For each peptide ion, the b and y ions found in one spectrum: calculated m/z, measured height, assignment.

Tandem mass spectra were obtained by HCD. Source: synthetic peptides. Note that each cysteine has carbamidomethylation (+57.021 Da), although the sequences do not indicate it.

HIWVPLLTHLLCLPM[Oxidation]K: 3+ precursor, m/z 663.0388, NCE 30
147.113 / 0.10 "y1"
251.150 / 1.00 "b2"
294.148 / 0.07 "y2"
317.179 / 0.06 "b5(2+)"
391.201 / 0.50 "y3"
430.263 / 0.02 "b7(2+)"
437.230 / 0.17 "b3"
504.285 / 0.03 "y4"
514.275 / 0.17 "y8(2+)"
536.298 / 0.31 "b4"
549.316 / 0.15 "b9(2+)"
564.799 / 0.03 "y9(2+)"
605.858 / 0.13 "b10(2+)"
621.341 / 0.03 "y10(2+)"
662.400 / 0.09 "b11(2+)"
664.316 / 0.13 "y5"
677.883 / 0.03 "y11(2+)"
726.409 / 0.76 "y12(2+)"
742.416 / 0.17 "b12(2+)"
746.435 / 0.18 "b6"
775.943 / 0.13 "y13(2+)"
777.400 / 0.27 "y6"
798.958 / 0.10 "b13(2+)"
859.519 / 0.10 "b7"
868.983 / 0.26 "y14(2+)"
890.484 / 0.20 "y7"
925.525 / 0.06 "y15(2+)"
960.567 / 0.20 "b8"
1027.543 / 0.12 "y8"
1128.590 / 0.13 "y9"
1241.674 / 0.07 "y10"
1451.811 / 0.11 "y12"

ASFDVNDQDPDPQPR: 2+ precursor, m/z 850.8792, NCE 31
159.076 / 0.06 "b2"
175.119 / 0.03 "y1"
272.172 / 0.21 "y2"
306.145 / 0.01 "b3"
400.230 / 0.02 "y3"
421.172 / 0.23 "b4"
497.283 / 1.00 "y4"
520.240 / 0.06 "b5"
612.310 / 0.02 "y5"
634.283 / 0.02 "b6"
709.363 / 0.48 "y6"
749.310 / 0.02 "b7"
824.390 / 0.10 "y7"
952.448 / 0.08 "y8"
992.396 / 0.02 "b9"
1067.475 / 0.10 "y9"
1181.518 / 0.24 "y10"
1280.587 / 0.06 "y11"
1395.614 / 0.05 "y12"

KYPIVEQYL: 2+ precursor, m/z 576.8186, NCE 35
132.102 / 0.90 "y1"
292.166 / 0.26 "b2"
295.165 / 1.00 "y2"
301.189 / 0.05 "b5(2+)"
365.710 / 0.09 "b6(2+)"
389.218 / 0.06 "b3"
423.224 / 0.04 "y3"
502.302 / 0.39 "b4"
601.371 / 0.61 "b5"
730.413 / 0.46 "b6"
858.472 / 0.63 "b7"
861.472 / 0.03 "y7"
1021.535 / 0.14 "b8"

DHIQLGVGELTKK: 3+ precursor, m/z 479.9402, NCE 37
147.113 / 0.14 "y1"
245.173 / 0.03 "y4(2+)"
247.622 / 0.08 "b4(2+)"
253.093 / 0.92 "b2"
275.208 / 0.28 "y2"
304.164 / 0.04 "b5(2+)"
332.674 / 0.03 "b6(2+)"
338.205 / 0.08 "y6(2+)"
366.177 / 0.68 "b3"
376.255 / 0.32 "y3"
387.740 / 0.02 "y7(2+)"
416.250 / 0.01 "y8(2+)"
489.340 / 0.31 "y4"
494.236 / 1.00 "b4"
607.320 / 0.13 "b5"
618.382 / 0.09 "y5"
664.341 / 0.50 "b6"
675.404 / 0.67 "y6"
763.410 / 0.03 "b7"
774.472 / 0.09 "y7"
820.431 / 0.03 "b8"
831.493 / 0.14 "y8"
944.578 / 0.03 "y9"

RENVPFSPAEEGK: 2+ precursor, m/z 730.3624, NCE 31
147.113 / 0.23 "y1"
204.134 / 0.93 "y2"
286.151 / 0.04 "b2"
333.177 / 0.48 "y3"
372.195 / 0.02 "b6(2+)"
400.194 / 0.10 "b3"
415.711 / 0.05 "b7(2+)"
462.219 / 0.23 "y4"
464.238 / 0.04 "b8(2+)"
499.262 / 0.88 "b4"
499.756 / 0.06 "b9(2+)"
533.257 / 0.07 "y5"
564.278 / 0.05 "b10(2+)"
596.315 / 0.05 "b5"
628.799 / 0.02 "b11(2+)"
630.309 / 0.78 "y6"
717.341 / 0.30 "y7"
743.383 / 0.42 "b6"
830.416 / 1.00 "b7"
864.410 / 0.05 "y8"
961.463 / 0.51 "y9"
998.505 / 0.29 "b9"
1060.531 / 0.02 "y10"
1127.548 / 0.61 "b10"
1174.574 / 0.03 "y11"
1256.591 / 0.56 "b11"
1303.616 / 0.03 "y12"
1313.612 / 0.21 "b12"

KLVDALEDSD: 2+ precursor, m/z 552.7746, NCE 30
134.045 / 0.75 "y1"
221.077 / 1.00 "y2"
242.186 / 0.10 "b2"
320.705 / 0.01 "b6(2+)"
336.104 / 0.25 "y3"
341.255 / 0.37 "b3"
385.226 / 0.07 "b7(2+)"
442.740 / 0.06 "b8(2+)"
456.282 / 0.24 "b4"
465.146 / 0.13 "y4"
486.256 / 0.07 "b9(2+)"
527.319 / 0.42 "b5"
578.230 / 0.08 "y5"
640.403 / 0.85 "b6"
649.268 / 0.02 "y6"
764.294 / 0.02 "y7"
769.445 / 0.61 "b7"
884.472 / 0.94 "b8"
971.504 / 0.24 "b9"

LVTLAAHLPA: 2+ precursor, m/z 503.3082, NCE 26
187.108 / 0.51 "y2"
213.160 / 0.70 "b2"
300.192 / 0.06 "y3"
314.207 / 0.21 "b3"
397.232 / 0.11 "y8(2+)"
410.258 / 0.01 "b8(2+)"
427.292 / 0.01 "b4"
437.251 / 0.07 "y4"
446.766 / 0.02 "y9(2+)"
498.329 / 0.02 "b5"
508.288 / 0.11 "y5"
579.325 / 0.34 "y6"
692.409 / 0.17 "y7"
706.425 / 0.13 "b7"
793.457 / 1.00 "y8"
819.509 / 0.18 "b8"
892.525 / 0.08 "y9"

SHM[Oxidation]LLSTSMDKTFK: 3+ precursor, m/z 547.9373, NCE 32
147.113 / 0.39 "y1"
225.098 / 1.00 "b2"
262.166 / 0.08 "y4(2+)"
294.181 / 0.15 "y2"
299.655 / 0.05 "b5(2+)"
343.171 / 0.18 "b6(2+)"
372.134 / 0.42 "b3"
385.199 / 0.18 "y6(2+)"
395.229 / 0.18 "y3"
428.715 / 0.37 "y7(2+)"
479.239 / 0.16 "y8(2+)"
485.218 / 0.90 "b4"
522.755 / 0.15 "y9(2+)"
523.324 / 0.24 "y4"
579.297 / 0.05 "y10(2+)"
598.302 / 0.58 "b5"
635.839 / 0.10 "y11(2+)"
638.351 / 0.61 "y5"
674.815 / 0.08 "b12(2+)"
685.334 / 0.23 "b6"
709.357 / 0.18 "y12(2+)"
769.391 / 0.58 "y6"
856.423 / 0.82 "y7"
957.471 / 0.35 "y8"
1044.503 / 0.47 "y9"
1157.587 / 0.10 "y10"